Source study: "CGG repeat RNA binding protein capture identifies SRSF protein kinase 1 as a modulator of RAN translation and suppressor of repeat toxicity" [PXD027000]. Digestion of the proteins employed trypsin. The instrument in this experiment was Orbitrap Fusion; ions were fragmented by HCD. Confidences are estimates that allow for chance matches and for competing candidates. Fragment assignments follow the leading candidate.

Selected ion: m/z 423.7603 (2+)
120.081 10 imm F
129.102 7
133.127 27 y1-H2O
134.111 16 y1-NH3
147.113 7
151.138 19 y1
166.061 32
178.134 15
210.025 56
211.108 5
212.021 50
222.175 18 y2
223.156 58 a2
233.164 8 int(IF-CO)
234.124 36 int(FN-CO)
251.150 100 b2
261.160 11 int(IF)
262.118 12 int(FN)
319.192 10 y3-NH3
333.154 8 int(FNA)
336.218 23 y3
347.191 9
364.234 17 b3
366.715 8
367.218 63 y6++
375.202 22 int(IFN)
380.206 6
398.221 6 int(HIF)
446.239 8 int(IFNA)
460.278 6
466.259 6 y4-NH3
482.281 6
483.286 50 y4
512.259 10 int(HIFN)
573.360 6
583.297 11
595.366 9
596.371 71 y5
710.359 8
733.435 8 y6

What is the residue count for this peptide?
7 residues long.

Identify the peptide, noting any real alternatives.
LHIFNAK(+4), probability 99%

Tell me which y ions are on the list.
y1, y2, y3, y4, y5 and y6.

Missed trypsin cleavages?
No site was missed.

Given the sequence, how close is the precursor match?
That is an error of -0.1 ppm, since the calculated m/z is 423.7603.